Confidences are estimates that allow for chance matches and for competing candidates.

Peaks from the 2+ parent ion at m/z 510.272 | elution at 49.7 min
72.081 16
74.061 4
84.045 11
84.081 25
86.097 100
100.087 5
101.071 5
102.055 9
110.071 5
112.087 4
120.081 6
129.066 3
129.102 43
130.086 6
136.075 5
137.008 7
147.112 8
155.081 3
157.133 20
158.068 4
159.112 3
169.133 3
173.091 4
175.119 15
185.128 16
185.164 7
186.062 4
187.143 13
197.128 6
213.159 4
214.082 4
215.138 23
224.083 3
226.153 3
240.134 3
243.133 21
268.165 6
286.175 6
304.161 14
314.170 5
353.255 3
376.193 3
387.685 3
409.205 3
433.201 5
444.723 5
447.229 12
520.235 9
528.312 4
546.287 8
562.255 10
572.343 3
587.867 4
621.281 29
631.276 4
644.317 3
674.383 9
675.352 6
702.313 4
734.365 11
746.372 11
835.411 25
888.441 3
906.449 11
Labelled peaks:
175.119: y1
304.161: y2
433.201: y3
520.235: y4
621.281: y5
734.365: y6
835.411: y7
906.449: y8
185.128: b2
286.175: b3
409.205: y7-18^2
888.441: y8-18
444.723: y8-18^2
268.165: b3-18
157.133: a2
155.081: internal-AT-18
173.091: internal-AT
187.143: internal-TL-28
197.128: internal-TL-18
215.138: internal-TL
74.061: imm. T
84.045: imm. E-18
86.097: imm. L/I
102.055: imm. E
112.087: imm. R-17
ID: IATLTSEER (very strong)
Modified residues: none
Theoretical neutral mass: 1018.5295 Da
Share of listed intensity explained: 56%
Precursor neutral mass: 1018.529 Da

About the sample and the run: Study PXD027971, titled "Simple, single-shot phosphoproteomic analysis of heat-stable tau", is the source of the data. The study's record names Macaca mulatta and Rattus norvegicus. The sample: material: dorsolateral prefrontal cortex; time: 28.6 years of age; age group: aged; extract: heat-stable fraction, total lysate (unenriched). Protease used: trypsin. Instrument for these spectra: Q Exactive.